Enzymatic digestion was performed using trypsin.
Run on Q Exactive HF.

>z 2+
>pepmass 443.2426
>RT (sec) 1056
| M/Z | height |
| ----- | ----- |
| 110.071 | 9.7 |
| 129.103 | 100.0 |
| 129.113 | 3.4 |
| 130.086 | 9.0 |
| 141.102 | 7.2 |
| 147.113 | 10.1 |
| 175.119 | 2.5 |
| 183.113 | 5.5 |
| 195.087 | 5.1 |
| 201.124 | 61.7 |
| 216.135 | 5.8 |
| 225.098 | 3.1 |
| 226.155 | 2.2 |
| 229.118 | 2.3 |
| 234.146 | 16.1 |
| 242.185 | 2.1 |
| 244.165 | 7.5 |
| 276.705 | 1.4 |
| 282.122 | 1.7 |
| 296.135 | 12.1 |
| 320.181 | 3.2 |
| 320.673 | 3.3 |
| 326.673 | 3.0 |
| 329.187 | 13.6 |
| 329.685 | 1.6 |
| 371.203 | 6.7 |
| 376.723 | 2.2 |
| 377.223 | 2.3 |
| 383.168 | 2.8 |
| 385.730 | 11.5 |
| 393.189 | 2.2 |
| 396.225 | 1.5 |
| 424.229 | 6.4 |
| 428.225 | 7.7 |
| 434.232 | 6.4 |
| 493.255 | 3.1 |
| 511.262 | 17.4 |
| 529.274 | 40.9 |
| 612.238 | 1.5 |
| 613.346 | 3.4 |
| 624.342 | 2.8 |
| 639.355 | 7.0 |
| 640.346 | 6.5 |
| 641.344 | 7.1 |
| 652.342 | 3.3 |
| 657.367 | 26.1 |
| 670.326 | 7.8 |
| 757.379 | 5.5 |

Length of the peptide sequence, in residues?
8 residues in total.

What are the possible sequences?
DLKTGHSK 0.99

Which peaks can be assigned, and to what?
immonium H = 110.071, y1-H2O = 129.103, y1-NH3 = 130.086, y1 = 147.113, internal GH = 195.087, a2 = 201.124, y2-H2O = 216.135, internal HS = 225.098, b2 = 229.118, y2 = 234.146, internal LK = 242.185, internal GHS = 282.122, internal TGH = 296.135, y6-H2O++ = 320.181, y6-NH3++ = 320.673, b6++ = 326.673, y6++ = 329.187, y3 = 371.203, y7-H2O++ = 376.723, internal TGHS = 383.168, y7++ = 385.730, internal KTGH = 424.229, y4 = 428.225, y5-H2O = 511.262, y5 = 529.274, y6-H2O = 639.355, y6-NH3 = 640.346, b6 = 652.342, y6 = 657.367

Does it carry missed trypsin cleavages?
1, located after K3.

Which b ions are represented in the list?
b2 and b6.

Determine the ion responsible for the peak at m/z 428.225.
The m/z 428.225 peak is y4, meaning the last 4 residues (GHSK), charge 1+.

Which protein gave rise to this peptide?
TAR DNA-binding protein 43 (TARDBP, Q13148), residues 138 to 145.